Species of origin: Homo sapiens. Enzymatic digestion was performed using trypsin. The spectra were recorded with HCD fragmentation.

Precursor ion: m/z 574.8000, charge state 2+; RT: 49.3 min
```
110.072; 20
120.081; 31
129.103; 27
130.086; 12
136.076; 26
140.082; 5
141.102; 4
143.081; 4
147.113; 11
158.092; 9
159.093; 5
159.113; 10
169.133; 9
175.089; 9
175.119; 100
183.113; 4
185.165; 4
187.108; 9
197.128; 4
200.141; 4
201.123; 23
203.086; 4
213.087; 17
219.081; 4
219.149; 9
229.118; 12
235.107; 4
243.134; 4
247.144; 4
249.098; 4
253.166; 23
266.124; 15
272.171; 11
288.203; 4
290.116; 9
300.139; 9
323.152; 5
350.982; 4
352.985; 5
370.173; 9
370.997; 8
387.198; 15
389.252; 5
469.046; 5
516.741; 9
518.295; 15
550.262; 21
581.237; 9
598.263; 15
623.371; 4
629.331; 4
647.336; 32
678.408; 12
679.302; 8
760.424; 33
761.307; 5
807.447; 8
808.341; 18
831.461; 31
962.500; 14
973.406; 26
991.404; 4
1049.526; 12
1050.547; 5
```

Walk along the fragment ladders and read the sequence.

The precursor at m/z 574.8000, charge 2+, has a neutral mass of 1147.585 Da.

y ions, from the C-terminus, starting at water plus a proton (19.018):
y1 175.119: +156.101 = R
y2 288.203: +113.084 = L/I
y3 389.252: +101.049 = T
y4 518.295: +129.043 = E
y5 647.336: +129.041 = E
y6 760.424: +113.088 = L/I
y7 831.461: +71.037 = A
y8 962.500: +131.039 = M
y9 1049.526: +87.026 = S
Interval from the last y ion to the full peptide (MH+): 99.07 = V

Match: VSMALEETLR, calculated mass 1147.591 Da. The mass differences alone cannot distinguish L from I.

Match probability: 99%
Marked peaks:
158.092  y1-NH3
159.113  a2
175.119  y1
187.108  b2
288.203  y2
290.116  internal SMA
300.139  b3-H2O
389.252  y3
518.295  y4
629.331  y5-H2O
647.336  y5
760.424  y6
831.461  y7
962.500  y8
1049.526  y9